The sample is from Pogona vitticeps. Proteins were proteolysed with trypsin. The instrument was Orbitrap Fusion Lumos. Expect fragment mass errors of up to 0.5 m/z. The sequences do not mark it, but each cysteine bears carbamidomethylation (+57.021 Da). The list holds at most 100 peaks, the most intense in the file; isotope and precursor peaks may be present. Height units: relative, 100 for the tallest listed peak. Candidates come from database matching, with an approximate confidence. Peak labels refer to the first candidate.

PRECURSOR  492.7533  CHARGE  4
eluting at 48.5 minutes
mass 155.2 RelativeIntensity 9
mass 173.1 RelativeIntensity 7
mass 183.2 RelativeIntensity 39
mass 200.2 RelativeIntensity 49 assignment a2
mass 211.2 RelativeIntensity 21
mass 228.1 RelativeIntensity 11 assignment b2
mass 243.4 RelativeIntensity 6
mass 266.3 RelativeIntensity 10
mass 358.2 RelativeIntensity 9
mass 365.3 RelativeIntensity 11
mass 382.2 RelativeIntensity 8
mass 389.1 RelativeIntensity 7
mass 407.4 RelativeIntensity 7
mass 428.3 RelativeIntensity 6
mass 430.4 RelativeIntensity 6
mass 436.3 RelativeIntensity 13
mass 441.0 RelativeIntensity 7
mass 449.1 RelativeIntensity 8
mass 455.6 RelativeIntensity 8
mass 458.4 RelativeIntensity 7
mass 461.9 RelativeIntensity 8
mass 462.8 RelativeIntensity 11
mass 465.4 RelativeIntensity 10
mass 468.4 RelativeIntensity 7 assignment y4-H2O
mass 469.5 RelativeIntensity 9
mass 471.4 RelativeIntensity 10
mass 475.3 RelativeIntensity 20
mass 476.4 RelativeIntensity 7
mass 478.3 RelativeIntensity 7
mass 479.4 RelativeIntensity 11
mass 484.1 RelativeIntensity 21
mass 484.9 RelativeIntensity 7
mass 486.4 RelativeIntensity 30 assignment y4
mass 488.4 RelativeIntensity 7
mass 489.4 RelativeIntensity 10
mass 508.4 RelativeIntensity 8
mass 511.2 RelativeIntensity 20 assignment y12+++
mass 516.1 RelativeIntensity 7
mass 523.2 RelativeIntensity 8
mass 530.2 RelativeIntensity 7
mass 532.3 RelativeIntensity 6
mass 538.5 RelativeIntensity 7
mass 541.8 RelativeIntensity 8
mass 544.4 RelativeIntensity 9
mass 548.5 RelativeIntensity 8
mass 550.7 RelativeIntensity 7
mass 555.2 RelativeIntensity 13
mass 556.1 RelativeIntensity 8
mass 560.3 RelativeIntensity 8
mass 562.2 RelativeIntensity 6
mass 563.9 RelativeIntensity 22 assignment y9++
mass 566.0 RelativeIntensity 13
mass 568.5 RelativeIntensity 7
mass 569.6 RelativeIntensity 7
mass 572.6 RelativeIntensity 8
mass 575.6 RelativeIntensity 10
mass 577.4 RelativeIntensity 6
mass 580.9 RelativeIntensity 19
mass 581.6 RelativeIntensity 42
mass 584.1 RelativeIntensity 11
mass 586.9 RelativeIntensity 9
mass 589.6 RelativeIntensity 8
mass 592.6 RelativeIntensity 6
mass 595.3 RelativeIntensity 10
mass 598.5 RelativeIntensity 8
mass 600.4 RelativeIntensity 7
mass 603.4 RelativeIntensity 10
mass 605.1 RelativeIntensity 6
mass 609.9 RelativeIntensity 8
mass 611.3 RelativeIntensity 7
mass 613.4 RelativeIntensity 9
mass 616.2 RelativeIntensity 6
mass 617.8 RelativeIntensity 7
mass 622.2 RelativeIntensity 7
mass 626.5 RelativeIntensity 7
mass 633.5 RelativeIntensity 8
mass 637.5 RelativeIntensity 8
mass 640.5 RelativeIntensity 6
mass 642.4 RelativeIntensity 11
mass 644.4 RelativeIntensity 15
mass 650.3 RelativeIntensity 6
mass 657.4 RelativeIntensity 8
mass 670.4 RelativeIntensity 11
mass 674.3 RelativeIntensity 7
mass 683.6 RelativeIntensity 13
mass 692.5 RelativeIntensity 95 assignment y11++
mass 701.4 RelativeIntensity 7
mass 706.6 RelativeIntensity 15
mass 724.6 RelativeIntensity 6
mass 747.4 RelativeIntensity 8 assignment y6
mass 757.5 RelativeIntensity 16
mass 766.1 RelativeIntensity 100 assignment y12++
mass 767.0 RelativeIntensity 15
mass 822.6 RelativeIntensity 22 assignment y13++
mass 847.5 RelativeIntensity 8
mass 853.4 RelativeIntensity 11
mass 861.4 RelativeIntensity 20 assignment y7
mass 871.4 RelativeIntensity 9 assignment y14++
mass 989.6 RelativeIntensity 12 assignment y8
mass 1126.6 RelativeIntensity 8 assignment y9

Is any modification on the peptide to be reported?
No.

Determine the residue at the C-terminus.
R, that is, arginine.

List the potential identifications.
NIPIFPCHKNCTPTLR [99%]

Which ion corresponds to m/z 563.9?
m/z 563.9 = y9++; the last 9 residues (HKNCTPTLR), charge 2+.

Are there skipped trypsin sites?
The count is 1, after K9.